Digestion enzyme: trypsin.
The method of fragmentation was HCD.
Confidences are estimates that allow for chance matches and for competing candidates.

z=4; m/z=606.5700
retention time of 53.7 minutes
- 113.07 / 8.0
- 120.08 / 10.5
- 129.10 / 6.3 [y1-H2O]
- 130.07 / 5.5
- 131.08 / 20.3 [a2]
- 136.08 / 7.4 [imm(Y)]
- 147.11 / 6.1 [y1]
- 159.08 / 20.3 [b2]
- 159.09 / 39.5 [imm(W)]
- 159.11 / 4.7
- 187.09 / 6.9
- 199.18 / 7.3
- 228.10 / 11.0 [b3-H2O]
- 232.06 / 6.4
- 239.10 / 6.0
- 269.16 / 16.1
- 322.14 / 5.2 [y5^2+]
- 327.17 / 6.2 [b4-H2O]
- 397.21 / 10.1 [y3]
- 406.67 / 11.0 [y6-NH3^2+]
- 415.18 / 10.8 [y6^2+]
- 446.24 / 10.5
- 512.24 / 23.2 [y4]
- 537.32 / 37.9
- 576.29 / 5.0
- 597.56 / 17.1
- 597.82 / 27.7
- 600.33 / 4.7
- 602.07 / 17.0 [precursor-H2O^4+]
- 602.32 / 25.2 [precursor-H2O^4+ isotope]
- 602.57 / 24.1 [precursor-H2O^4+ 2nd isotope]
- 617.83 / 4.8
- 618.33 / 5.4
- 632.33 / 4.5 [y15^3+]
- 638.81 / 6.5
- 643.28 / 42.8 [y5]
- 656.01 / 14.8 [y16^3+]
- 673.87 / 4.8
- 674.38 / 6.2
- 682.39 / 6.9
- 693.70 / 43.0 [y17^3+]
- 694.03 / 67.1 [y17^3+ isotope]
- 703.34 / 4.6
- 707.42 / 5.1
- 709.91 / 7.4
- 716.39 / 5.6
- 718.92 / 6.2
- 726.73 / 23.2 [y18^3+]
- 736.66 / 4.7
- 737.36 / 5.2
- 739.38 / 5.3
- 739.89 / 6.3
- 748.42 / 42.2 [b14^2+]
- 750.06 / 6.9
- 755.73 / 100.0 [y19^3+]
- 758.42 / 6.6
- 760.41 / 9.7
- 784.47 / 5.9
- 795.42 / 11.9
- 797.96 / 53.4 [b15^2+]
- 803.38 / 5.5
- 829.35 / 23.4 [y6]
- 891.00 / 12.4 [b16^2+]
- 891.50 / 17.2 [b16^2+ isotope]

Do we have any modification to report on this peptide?
No.

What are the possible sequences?
GTSVIARNQVRLAEVWMDSYK
Match probability: 99%

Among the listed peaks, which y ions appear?
y1, y3, y4, y5, y6, y15, y16, y17, y18 and y19.

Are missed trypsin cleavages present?
Number missed: 2, directly after R7 and R11.

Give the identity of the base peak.
m/z 755.73 is identified as y19^3+, representing the last 19 residues (SVIARNQVRLAEVWMDSYK), charge 3+.

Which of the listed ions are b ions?
b2, b14, b15 and b16.